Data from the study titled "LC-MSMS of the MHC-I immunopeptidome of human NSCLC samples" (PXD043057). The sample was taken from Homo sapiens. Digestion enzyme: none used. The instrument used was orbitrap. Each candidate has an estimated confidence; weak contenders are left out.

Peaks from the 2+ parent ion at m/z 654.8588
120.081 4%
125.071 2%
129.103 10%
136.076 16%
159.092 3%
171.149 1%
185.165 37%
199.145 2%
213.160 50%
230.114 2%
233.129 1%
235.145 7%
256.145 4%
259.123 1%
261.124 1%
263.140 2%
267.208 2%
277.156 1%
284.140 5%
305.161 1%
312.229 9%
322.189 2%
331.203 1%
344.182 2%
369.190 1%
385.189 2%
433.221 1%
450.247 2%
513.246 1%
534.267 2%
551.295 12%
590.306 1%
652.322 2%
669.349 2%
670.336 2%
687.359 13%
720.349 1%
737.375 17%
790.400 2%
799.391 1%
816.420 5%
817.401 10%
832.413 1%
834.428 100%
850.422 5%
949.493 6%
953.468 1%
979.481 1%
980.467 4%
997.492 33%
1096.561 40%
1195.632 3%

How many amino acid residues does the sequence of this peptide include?
Residue count: 10.

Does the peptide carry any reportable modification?
None.

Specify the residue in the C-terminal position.
Residue: phenylalanine (F).

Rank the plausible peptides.
LVVYPWTQRF, 99%

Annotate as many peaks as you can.
120.08 [F immonium] | 136.08 [Y immonium] | 159.09 [W immonium] | 171.15 [internal VV-28] | 185.17 [a2] | 199.15 [internal VV] | 213.16 [b2] | 230.11 [internal TQ] | 233.13 [internal YP-28] | 235.15 [internal VY-28] | 256.15 [internal PW-28] | 261.12 [internal YP] | 263.14 [internal VY] | 284.14 [internal PW] | 305.16 [y2-17] | 312.23 [b3] | 322.19 [y2] | 369.19 [y5^2] | 385.19 [internal PWT] | 433.22 [y3-17] | 450.25 [y3] | 513.25 [internal PWTQ] | 534.27 [y4-17] | 551.30 [y4] | 669.35 [internal PWTQR] | 720.35 [y5-17] | 737.38 [y5] | 816.42 [y6-18] | 817.40 [y6-17] | 834.43 [y6] | 979.48 [y7-18] | 980.47 [y7-17] | 997.49 [y7] | 1096.56 [y8] | 1195.63 [y9]

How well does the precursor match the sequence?
The m/z should be 654.8586 in theory, so the error is +0.3 ppm.

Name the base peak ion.
The ion observed at m/z 834.428 is y6. It represents the last 6 residues (PWTQRF), charge 1+.